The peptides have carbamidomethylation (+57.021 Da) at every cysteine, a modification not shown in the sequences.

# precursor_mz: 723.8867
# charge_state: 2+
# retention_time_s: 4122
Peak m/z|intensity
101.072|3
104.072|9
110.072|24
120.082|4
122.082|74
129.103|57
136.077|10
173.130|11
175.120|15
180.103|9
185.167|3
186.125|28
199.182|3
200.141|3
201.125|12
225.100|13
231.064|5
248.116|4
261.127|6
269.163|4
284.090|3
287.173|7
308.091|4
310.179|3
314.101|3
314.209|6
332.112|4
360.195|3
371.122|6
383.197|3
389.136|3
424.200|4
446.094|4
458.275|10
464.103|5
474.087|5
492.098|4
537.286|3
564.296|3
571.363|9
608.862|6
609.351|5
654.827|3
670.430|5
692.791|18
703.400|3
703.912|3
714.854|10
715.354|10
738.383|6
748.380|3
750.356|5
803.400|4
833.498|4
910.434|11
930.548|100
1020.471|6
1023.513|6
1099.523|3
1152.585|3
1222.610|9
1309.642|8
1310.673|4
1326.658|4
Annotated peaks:
136.077,Imm-Y
175.120,y1
231.064,b2
269.163,int TGK-H2O
287.173,int TGK
314.101,b3-H2O
332.112,b3
360.195,int PYV
371.122,b4-H2O
389.136,b4
458.275,y4
571.363,y5
608.862,y11^2
670.430,y6
833.498,y7
930.548,y8
Putative peptide: DDTGKPYVLPSVR
P(correct): 0.99
Share of listed intensity explained: 31%; Cleavages seen: 9 of 12; Stretches of unproven order: P10-V12
Probable co-eluting peptide: HSAQIGDESFSIR/2 at m/z 723.86, with b2 225.100, b4 424.200, b5 537.286, y6 738.383, y8 910.434, y11 1222.610, y12 1309.642

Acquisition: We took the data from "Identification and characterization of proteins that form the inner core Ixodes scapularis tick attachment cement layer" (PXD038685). The study covers Ixodes scapularis and Oryctolagus cuniculus. Sample conditions: extract: urea protein extract, trypsin digest. The protease used was trypsin. What were the spectra measured on? Q Exactive HF.